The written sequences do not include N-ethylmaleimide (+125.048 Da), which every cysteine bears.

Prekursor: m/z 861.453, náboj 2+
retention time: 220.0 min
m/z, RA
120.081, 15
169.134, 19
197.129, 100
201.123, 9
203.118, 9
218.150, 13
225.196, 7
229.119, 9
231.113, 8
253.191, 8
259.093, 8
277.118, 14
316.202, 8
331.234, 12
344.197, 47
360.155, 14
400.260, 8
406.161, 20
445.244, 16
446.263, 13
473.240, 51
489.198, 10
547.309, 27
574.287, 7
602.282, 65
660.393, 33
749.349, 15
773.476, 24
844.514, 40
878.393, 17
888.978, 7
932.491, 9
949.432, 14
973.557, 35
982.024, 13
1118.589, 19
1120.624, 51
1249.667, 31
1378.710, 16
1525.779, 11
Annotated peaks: 120.081 is imm(F) | 169.134 is a2 | 197.129 is b2 | 201.123 is y2-NH3 | 218.150 is y2 | 229.119 is int. DI | 259.093 is int. EE | 277.118 is int. FE | 316.202 is a3 | 331.234 is y3 | 344.197 is b3 | 406.161 is int. FEE | 445.244 is a4 | 446.263 is y4 | 473.240 is b4 | 547.309 is y5 | 574.287 is a5 | 602.282 is b5 | 660.393 is y6 | 749.349 is b6 | 773.476 is y7 | 844.514 is y8 | 878.393 is b7 | 949.432 is b8 | 973.557 is y9 | 1120.624 is y10 | 1249.667 is y11 | 1378.710 is y12 | 1525.779 is y13
Best candidate: [Delta:H(2)C(2)]-LGFEEFEALLTDIAK
Confidence: 0.90
Mods: an acetaldehyde adduct on the N-terminus; Monoisotopic mass: 1720.8924 Da; Cleavages seen: 12 of 14; Protein's organism: Drosophila melanogaster; Order not shown by the fragments: L1-G2, A14-K15

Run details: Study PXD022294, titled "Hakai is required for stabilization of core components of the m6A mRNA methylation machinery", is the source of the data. The specimen is from Drosophila melanogaster. Recorded for this sample: strain: S2R+; material: cells; genotype: control knockdown (lacZ dsRNA). Peptides were produced with trypsin as the protease. How were the spectra acquired? On Q Exactive Plus, using HCD.